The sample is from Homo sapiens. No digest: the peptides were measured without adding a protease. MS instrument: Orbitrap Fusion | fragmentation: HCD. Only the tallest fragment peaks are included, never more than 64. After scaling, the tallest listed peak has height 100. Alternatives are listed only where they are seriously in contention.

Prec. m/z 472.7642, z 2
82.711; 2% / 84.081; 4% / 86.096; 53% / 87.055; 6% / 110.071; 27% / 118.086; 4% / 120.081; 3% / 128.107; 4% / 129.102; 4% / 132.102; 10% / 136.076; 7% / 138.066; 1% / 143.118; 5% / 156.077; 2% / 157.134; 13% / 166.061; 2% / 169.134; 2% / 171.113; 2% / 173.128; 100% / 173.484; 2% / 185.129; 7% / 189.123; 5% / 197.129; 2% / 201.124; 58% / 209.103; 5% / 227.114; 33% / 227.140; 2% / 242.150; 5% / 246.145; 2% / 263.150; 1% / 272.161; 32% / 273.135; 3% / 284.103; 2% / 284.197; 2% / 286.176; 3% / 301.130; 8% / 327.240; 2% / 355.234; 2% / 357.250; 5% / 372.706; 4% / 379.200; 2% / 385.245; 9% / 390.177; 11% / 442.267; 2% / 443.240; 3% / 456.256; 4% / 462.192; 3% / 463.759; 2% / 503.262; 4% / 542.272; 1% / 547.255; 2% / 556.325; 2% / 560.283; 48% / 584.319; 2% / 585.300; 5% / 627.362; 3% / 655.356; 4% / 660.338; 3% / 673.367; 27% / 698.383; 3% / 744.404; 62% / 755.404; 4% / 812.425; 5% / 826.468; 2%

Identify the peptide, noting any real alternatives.
SLAIGLYHA [0.99]

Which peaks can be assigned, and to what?
imm. L/I (86.096), imm. H (110.071), imm. Y (136.076), int IG-CO (143.118), int LA-CO (157.134), int IG (171.113), a2 (173.128), int LA (185.129), b2 (201.124), y2-H2O (209.103), y2 (227.114), int AIG (242.150), b3 (272.161), int YH-CO (273.135), int IGL (284.197), int YH (301.130), int LAIG (355.234), a4 (357.250), y7^2+ (372.706), b4 (385.245), y3 (390.177), b5 (442.267), p-H2O^2+ (463.759), y4 (503.262), y5 (560.283), y6 (673.367), y7 (744.404)

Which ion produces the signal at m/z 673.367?
m/z 673.367 is assigned as y6, that is, the last 6 residues (IGLYHA), charge 1+.

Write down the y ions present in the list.
y2, y3, y4, y5, y6 and y7.

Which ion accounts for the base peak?
The peak at m/z 173.128 belongs to a2, i.e. the first 2 residues (SL), charge 1+, minus CO.